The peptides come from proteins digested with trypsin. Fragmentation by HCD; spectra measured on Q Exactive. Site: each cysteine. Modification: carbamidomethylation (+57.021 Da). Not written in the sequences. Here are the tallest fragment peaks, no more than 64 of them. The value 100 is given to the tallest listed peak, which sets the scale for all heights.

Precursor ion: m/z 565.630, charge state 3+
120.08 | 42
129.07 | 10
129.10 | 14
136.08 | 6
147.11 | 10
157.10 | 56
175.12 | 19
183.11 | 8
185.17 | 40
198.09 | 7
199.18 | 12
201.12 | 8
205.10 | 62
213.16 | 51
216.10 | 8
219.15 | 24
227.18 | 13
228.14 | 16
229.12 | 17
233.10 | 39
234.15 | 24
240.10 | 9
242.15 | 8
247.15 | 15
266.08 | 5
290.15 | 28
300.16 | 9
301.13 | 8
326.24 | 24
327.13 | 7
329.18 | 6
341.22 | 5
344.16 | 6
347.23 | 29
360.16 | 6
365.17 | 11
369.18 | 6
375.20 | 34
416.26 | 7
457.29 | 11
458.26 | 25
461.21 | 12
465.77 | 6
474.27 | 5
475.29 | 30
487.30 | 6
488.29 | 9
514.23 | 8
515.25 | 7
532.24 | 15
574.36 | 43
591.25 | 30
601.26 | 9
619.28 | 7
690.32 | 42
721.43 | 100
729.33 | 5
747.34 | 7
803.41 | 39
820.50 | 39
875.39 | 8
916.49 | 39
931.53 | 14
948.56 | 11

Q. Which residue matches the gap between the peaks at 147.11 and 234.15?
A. The observed gap, 87.04, agrees with the residue mass of serine (S), 87.03.

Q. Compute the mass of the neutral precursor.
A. 1693.868 Da, which is the difference m/z − 1.00728 multiplied by 3.

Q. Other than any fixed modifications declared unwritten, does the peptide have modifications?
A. Modifications to report: none.

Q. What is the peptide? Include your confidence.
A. TMLDASQQVFVQLSK
Estimated confidence: 99%
Also possible: none

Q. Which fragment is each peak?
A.
imm(F) 120.08
y1-H2O 129.10
y1 147.11
int(LS-H2O) 183.11
int(SQ-H2O) 198.09
int(LS) 201.12
a2 205.10
int(SQ) 216.10
int(VF-CO) 219.15
int(QV) 228.14
int(LD) 229.12
b2 233.10
y2 234.15
int(QL) 242.15
int(VF) 247.15
int(LDA) 300.16
int(QLS) 329.18
int(VQL) 341.22
int(SQQ) 344.16
y3 347.23
int(MLD) 360.16
int(QVF) 375.20
y4-NH3 458.26
b4 461.21
y8-H2O^2+ 465.77
int(QVFV) 474.27
y4 475.29
int(FVQL) 488.29
b5-H2O 514.23
b5 532.24
y5 574.36
b6-H2O 601.26
b6 619.28
y6 721.43
b7-H2O 729.33
b7 747.34
y7 820.50
b8 875.39
y8-NH3 931.53
y8 948.56
Likely co-fragmented peptide: VLLLVWDDR (2+, m/z 564.83): y1 175.12, b2 213.16, y2 290.15, b3 326.24, y4 591.25, y5 690.32, y6 803.41, y7 916.49